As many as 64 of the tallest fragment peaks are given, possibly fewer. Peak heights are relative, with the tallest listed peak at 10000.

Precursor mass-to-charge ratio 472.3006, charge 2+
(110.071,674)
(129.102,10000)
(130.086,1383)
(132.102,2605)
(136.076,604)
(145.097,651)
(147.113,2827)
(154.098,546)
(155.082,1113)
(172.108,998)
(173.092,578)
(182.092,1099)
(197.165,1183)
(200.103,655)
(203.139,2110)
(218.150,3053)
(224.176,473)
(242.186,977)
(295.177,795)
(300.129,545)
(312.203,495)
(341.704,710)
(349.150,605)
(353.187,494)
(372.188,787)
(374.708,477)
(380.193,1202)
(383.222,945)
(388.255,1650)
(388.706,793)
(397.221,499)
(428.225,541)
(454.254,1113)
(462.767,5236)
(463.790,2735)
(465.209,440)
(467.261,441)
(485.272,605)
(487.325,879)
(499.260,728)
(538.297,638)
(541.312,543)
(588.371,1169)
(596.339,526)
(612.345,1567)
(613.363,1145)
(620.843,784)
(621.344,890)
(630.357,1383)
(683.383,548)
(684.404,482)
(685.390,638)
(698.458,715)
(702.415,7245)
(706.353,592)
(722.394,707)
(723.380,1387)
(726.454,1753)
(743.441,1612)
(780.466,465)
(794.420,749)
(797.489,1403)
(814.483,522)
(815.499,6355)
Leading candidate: KLNTVGIAK (0.99)
Modified residues: none | Monoisotopic mass: 942.5862 Da | Explained intensity: 53% | Bond coverage: 8 of 8 | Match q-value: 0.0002 | Protein match: Solute carrier organic anion transporter family member 1B1 (SLCO1B1, Q9Y6L6) | Species: Homo sapiens | Neutral mass: 942.587 Da | Order not shown by the fragments: none
Peaks accounted for:
y1-18	129.102
y1-17	130.086
y1	147.113
y2	218.150
b2-18	224.176
b2	242.186
internal NTVG	372.188
y4	388.255
precursor-17^2+	463.790
y5	487.325
y6	588.371
b6-17	596.339
b6	613.363
y7-18	684.404
y7-17	685.390
a7	698.458
y7	702.415
b7	726.454
b8-17	780.466
b8	797.489
y8	815.499

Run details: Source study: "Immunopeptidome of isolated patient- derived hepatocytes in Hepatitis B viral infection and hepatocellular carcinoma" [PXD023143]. Species sampled: Homo sapiens. Digestion enzyme: none used. How were the spectra acquired? On Orbitrap Fusion Lumos, using HCD.